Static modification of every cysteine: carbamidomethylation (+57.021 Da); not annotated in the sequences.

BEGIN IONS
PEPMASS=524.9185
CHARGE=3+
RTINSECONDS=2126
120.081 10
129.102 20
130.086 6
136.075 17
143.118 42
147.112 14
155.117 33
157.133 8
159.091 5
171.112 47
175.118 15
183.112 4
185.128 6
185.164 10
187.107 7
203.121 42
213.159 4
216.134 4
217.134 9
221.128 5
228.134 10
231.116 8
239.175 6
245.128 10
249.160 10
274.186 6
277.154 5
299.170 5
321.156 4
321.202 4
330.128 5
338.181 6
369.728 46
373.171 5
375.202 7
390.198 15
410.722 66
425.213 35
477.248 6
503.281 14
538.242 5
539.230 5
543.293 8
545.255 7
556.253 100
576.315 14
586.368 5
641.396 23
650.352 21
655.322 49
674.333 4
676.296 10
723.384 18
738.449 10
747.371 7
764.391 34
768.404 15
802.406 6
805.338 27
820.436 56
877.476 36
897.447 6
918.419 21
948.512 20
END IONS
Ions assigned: 136.075 = imm. Y | 175.118 = y1 | 216.134 = b2 | 321.156 = y2-17 | 330.128 = EEA internal | 338.181 = y2 | 425.213 = y3 | 538.242 = y4-18 | 539.230 = y4-17 | 545.255 = b5 | 556.253 = y4 | 655.322 = y5 | 676.296 = b6 | 768.404 = y6 | 805.338 = b7 | 897.447 = y7 | 918.419 = b8
ID: SKEEAMELVMSYR (99%)
Chemical formula: C66H109N17O23S2
Calculated monoisotopic mass: 1571.7324 Da
Error: +0.8 ppm
Matched intensity: 30%
Bond coverage: 9 of 12
Neutral mass: 1571.734 Da
Order taken from the database: S1-K2, E3-A5

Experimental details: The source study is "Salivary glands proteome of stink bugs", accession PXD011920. Sample details: material: salivary glands (mature females); extract: soluble protein, trypsin digest. The protease used was trypsin. Instrument of acquisition: Q Exactive Plus.